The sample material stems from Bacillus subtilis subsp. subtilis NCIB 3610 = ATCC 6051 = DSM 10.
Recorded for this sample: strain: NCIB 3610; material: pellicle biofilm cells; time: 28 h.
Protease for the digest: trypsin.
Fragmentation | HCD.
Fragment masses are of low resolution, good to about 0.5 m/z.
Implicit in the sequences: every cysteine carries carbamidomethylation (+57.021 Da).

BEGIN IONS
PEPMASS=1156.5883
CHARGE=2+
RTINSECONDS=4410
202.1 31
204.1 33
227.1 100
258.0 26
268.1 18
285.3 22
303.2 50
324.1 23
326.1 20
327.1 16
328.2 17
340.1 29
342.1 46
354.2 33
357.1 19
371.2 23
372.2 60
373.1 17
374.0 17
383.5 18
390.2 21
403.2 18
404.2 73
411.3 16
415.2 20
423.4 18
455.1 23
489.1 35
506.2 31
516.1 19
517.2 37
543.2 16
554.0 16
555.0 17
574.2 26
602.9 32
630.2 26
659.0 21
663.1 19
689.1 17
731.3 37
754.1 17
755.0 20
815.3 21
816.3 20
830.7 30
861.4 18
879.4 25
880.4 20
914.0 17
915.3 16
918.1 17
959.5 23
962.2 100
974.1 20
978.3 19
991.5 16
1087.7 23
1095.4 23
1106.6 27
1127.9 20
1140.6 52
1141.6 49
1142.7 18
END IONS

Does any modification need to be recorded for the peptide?
No modifications to list.

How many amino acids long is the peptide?
It has 21 residues.

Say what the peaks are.
204.1 is y2; 404.2 is y4; 517.2 is y5; 630.2 is y6; 830.7 is y8; 959.5 is y9; 1106.6 is y10; 554.0 is y10^2+; 962.2 is y17^2+; 202.1 is b2; 390.2 is b4; 731.3 is b7; 991.5 is b9; 372.2 is b4-18; 861.4 is b8-17; 285.3 is y3-18 or b3-18; 303.2 is y3 or b3

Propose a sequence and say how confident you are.
SNTSPEDFLSQFEVTLLTVGK (very high, 99%)

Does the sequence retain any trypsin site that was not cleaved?
No site was missed.

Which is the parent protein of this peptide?
Major biofilm matrix component (tasA, P54507), residues 98 to 118.

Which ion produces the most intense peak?
The signal at m/z 962.2 corresponds to y17^2+, namely the last 17 residues (PEDFLSQFEVTLLTVGK), charge 2+.